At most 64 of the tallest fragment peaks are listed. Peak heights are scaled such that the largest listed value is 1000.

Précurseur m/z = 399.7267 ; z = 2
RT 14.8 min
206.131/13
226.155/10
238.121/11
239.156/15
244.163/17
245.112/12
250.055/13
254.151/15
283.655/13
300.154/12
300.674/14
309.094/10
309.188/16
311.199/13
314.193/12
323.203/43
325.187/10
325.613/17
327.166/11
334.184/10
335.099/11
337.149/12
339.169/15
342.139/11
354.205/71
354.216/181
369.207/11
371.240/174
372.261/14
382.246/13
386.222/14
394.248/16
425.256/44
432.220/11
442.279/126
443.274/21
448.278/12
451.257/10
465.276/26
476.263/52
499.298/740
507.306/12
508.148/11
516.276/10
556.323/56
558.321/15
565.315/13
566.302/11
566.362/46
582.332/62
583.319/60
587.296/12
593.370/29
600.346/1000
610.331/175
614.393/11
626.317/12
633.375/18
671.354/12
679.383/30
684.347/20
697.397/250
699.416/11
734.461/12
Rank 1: TPTGAPVR [0.99]
Mods: none | Molecular formula: C34H59N11O11 | Theoretical neutral mass: 797.4396 Da | Precursor error: -0.9 ppm | Matched intensity: 71% | Cleavages seen: 5 of 7 | Precursor neutral mass: 797.439 Da | Residues whose order the peaks leave open: P6-R8
Marked peaks:
300.154  b3
300.674  y6++
325.187  int GAPV
327.166  int PTGA
339.169  b4-H2O
354.216  y3-NH3
371.240  y3
442.279  y4
499.298  y5
582.332  y6-H2O
583.319  y6-NH3
600.346  y6
679.383  y7-H2O
697.397  y7

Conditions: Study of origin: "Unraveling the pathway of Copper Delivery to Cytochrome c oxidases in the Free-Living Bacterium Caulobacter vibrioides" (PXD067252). Organism of origin: Caulobacter vibrioides NA1000. Sample details: strain: NA1000; material: whole cells. enzyme=trypsin. For these measurements the instrument was timsTOF Pro.